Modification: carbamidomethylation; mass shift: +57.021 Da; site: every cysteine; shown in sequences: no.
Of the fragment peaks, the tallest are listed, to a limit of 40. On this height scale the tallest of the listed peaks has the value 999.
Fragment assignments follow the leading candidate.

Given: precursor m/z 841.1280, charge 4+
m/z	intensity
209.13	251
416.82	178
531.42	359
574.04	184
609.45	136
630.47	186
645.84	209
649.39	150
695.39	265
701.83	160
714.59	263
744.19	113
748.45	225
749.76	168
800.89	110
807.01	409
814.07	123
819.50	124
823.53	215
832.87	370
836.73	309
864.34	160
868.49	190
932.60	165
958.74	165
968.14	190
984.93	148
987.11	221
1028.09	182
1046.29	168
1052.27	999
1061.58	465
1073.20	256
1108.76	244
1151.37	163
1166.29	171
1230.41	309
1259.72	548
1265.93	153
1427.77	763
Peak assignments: 649.39 y6 | 748.45 y7 | 1061.58 y10 | 531.42 y10++ | 1259.72 y12 | 630.47 y12++ | 1427.77 y14 | 714.59 y14++ | 814.07 y16++ | 987.11 y20++ | 1073.20 y22++ | 1108.76 y23++ | 1166.29 y24++ | 1230.41 y26++ | 1265.93 y27++ | 209.13 b2 | 416.82 b9++ | 574.04 b13++ | 609.45 b14++ | 868.49 b20++ | 932.60 b21++ | 968.14 b22++ | 645.84 b22+++ | 1052.27 b24++ | 701.83 b24+++ | 1151.37 b26++ | 695.39 b8 or b16++ | 836.73 parent-H2O++++
Ranking:
1. AHAEGGGDHAGADAGDSGSDKAPAPTPTDVGSSDRK (almost certain, 99%)
Modified residues: none
Monoisotopic mass: 3360.4839 Da
Mass error: -0.3 ppm
Bond coverage: 14 of 35
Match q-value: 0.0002
Precursor neutral mass: 3360.483 Da
Order taken from the database: A1-H2, A3-H9, G11-A12, G15-D16, S17-D20, P23-A24, P25-T26, P27-D29, G31-K36

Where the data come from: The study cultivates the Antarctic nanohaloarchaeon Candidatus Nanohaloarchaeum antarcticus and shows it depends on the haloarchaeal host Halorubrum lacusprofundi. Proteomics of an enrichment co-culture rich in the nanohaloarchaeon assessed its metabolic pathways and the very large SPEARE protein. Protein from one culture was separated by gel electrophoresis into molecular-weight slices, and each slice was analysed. The sample: run type: fraction series; organism: Candidatus Nanohaloarchaeum antarcticus with Halorubrum lacusprofundi (enrichment co-culture); material: cells (whole cell protein extract); extract: SDS-PAGE gel slice, in-gel trypsin digest; fraction: gel slice 52-95 kDa. Proteins were digested with trypsin. The experiment used Orbitrap Fusion Lumos as its mass spectrometer. Fragment m/z values are accurate only to about 0.5.